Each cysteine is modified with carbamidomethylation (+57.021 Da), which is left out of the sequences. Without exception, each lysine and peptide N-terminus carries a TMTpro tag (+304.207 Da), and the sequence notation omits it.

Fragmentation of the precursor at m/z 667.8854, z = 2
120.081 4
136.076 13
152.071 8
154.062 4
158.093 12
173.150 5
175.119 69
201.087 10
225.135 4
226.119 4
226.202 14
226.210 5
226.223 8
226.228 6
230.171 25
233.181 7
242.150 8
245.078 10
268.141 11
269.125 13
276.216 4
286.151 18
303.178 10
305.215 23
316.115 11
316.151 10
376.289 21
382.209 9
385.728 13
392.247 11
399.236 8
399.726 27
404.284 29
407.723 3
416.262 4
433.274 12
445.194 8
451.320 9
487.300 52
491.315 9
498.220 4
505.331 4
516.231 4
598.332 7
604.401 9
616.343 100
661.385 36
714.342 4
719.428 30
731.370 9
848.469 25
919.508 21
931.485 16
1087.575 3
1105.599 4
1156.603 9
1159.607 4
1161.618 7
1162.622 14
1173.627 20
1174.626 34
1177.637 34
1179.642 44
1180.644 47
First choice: VSLDEALQR (confidence 99%)
Modifications: only the fixed ones; Formula: C51[13C]7H100N14[15N]2O19; Calculated mass: 1333.7526 Da; Matched intensity: 52%; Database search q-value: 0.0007; Source protein: Plectin (Plec, P30427); Position in protein: 4546-4554; Measured neutral mass: 1333.756 Da; Residues whose order the peaks leave open: none
Assignments:
120.081 4 ?
136.076 13 ?
152.071 8 ?
154.062 4 ?
158.093 12 y1-17
173.150 5 ?
175.119 69 y1
201.087 10 int(EA)
225.135 4 ?
226.119 4 ?
226.202 14 ?
226.210 5 ?
226.223 8 ?
226.228 6 ?
230.171 25 ?
233.181 7 ?
242.150 8 int(LQ)
245.078 10 int(DE)
268.141 11 ?
269.125 13 ?
276.216 4 ?
286.151 18 y2-17
303.178 10 y2
305.215 23 whole tag
316.115 11 int(DEA)
316.151 10 int(SLD)
376.289 21 a1
382.209 9 ?
385.728 13 ?
392.247 11 ?
399.236 8 y3-17
399.726 27 ?
404.284 29 b1
407.723 3 ?
416.262 4 y3
433.274 12 ?
445.194 8 int(SLDE)
451.320 9 ?
487.300 52 y4
491.315 9 b2
498.220 4 ?
505.331 4 ?
516.231 4 ?
598.332 7 y5-18
604.401 9 b3
616.343 100 y5
661.385 36 ?
714.342 4 y6-17
719.428 30 b4
731.370 9 y6
848.469 25 b5
919.508 21 b6
931.485 16 y8
1087.575 3 ?
1105.599 4 ?
1156.603 9 ?
1159.607 4 ?
1161.618 7 ?
1162.622 14 ?
1173.627 20 ?
1174.626 34 ?
1177.637 34 ?
1179.642 44 ?
1180.644 47 ?

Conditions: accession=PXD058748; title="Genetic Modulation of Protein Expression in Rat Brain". Sample species: Rattus norvegicus. Experimental condition: material: whole brain. The proteins underwent trypsin digestion. Precursors were fragmented using HCD; instrument: Orbitrap Fusion.